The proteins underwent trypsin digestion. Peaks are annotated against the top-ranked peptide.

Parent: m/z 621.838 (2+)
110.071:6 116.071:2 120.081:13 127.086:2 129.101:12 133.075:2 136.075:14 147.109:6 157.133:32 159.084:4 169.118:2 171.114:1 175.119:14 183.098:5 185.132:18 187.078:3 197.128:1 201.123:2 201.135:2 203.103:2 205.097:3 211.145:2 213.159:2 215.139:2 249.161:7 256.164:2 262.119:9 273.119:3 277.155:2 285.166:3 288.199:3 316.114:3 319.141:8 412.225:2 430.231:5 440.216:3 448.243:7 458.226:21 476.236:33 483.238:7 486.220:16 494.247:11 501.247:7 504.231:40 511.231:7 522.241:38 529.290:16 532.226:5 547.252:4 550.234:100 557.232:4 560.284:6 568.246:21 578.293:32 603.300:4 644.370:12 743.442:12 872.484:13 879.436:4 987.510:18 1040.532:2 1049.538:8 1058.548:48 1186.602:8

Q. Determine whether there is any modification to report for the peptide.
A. No.

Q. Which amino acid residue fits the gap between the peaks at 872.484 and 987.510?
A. Between the peaks lies a gap of 115.026, matching aspartate (D), for which the residue mass is 115.027.

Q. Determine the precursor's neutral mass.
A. The neutral mass is 1241.661 Da, from (m/z − 1.00728) × 2.

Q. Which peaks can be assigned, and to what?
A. y1 +R = 175.119, y2 +L = 288.199, y5 +DQI = 644.370, y6 +V = 743.442, y7 +E = 872.484, y8 +D = 987.510, y9 +A = 1058.548, b3 +AIA = 256.164, y9-H2O = 1040.532, a2 = 157.133, internal ADE = 316.114

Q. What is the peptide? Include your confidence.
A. AIADEVDQILR - 99%

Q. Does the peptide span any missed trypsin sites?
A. Zero missed sites.

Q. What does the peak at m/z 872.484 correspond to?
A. The signal at m/z 872.484 is annotated y7: the last 7 residues (EVDQILR), charge 1+.

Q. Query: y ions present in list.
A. y1, y2, y5, y6, y7, y8 and y9.

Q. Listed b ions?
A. b3.